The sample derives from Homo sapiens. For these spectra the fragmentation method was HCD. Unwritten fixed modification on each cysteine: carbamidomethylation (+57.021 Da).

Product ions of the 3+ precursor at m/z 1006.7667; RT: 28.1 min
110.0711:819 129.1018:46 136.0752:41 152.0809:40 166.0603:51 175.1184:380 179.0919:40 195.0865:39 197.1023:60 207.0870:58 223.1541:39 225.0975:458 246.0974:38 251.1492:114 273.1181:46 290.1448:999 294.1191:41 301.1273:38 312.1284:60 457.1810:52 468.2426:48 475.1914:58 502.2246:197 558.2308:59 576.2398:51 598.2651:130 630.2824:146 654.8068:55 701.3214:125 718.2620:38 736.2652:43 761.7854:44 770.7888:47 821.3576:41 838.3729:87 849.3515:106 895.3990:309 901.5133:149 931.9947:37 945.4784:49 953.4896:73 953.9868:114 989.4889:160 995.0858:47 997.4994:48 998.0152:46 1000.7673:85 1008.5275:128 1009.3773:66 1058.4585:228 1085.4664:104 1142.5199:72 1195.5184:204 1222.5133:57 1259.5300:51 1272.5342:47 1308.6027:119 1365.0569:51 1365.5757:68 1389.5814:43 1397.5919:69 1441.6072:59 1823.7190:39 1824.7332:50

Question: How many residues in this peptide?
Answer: Its length is 28 residues.

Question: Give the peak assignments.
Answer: 175.1184 = y1 +R, 290.1448 = y2 +D, 502.2246 = y4 +PN[Deamidated], 630.2824 = y6 +GA, 701.3214 = y7 +A, 838.3729 = y8 +H, 895.3990 = y9 +G, 1058.4585 = y10 +Y, 1195.5184 = y11 +H, 598.2651 = y11 2+, 1308.6027 = y12 +L, 654.8068 = y12 2+, 1085.4664 = y21 2+, 1272.5342 = y24 2+ +TCI, 1397.5919 = y26 2+ +SY, 225.0975 = b2 +HS, 312.1284 = b3 +S, 475.1914 = b4 +Y, 576.2398 = b5 +T, 736.2652 = b6 +C, 849.3515 = b7 +I, 1009.3773 = b8 +C, 770.7888 = b14 2+, 1365.0569 = b26 2+, 273.1181 = y2-NH3, 821.3576 = y8-NH3, 207.0870 = b2-H2O, 294.1191 = b3-H2O, 457.1810 = b4-H2O, 558.2308 = b5-H2O, 718.2620 = b6-H2O, 761.7854 = b14-H2O 2+, 197.1023 = a2, 1000.7673 = p-H2O 3+, 195.0865 = int GH, 223.1541 = int LH-CO, 251.1492 = int LH, 301.1273 = int HY, 110.0711 = immonium H, 136.0752 = immonium Y

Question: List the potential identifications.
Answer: HSSYTCICGSGENSAVLHYGHAGAPN[Deamidated]DR
Chance of being right: 99%

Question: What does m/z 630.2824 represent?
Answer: The peak at m/z 630.2824 belongs to y6, i.e. the last 6 residues (GAPNDR), charge 1+.

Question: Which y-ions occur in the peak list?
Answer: y1, y2, y4, y6, y7, y8, y9, y10, y11, y12, y21, y24 and y26.

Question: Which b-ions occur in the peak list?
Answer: b2, b3, b4, b5, b6, b7, b8, b14 and b26.

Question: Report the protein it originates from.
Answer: Xaa-Pro dipeptidase (PEPD, P12955), residues 238 to 265.